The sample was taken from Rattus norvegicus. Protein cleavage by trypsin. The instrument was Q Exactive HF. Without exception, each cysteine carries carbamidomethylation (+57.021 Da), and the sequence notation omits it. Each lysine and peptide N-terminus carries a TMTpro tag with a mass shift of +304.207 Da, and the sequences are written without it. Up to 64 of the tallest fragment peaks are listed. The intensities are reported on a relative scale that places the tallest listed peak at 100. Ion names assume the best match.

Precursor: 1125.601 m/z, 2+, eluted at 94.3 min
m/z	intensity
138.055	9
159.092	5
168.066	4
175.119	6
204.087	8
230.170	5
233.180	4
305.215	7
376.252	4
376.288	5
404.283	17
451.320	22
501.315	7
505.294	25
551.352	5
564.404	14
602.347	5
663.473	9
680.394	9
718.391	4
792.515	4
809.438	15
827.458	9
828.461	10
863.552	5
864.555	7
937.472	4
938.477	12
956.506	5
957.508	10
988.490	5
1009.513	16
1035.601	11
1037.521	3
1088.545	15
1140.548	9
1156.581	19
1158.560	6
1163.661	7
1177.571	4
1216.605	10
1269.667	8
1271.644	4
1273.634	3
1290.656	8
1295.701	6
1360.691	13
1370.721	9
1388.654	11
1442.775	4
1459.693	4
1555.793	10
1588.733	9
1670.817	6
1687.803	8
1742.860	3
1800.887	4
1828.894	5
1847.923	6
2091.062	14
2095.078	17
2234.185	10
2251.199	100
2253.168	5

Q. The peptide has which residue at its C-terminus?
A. Lysine, K.

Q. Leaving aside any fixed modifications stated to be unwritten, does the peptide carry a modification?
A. Modifications to report: none.

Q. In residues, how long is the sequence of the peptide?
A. 14 residues.

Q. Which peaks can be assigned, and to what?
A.
- y1 +K, 451.320
- y2 +L, 564.404
- y3 +V, 663.473
- y4 +E, 792.515
- y5 +A, 863.552
- y7 +GD, 1035.601
- y8 +Q, 1163.661
- b1 +V, 404.283
- b2 +F, 551.352
- b3 +E, 680.394
- b4 +E, 809.438
- b5 +F, 956.506
- a1, 376.288
- tag ion, 305.215

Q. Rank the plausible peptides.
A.
#1 VFEEFMQGDAEVLK [near certain, 99%]
Apparently also in the isolation window: AEPPQCTSLAWSADGQTLFAGYTDNLVR (3+, m/z 1124.89): y1 175.119, y4 501.315, b2 505.294, b3 602.347, b5 827.458, y8 937.472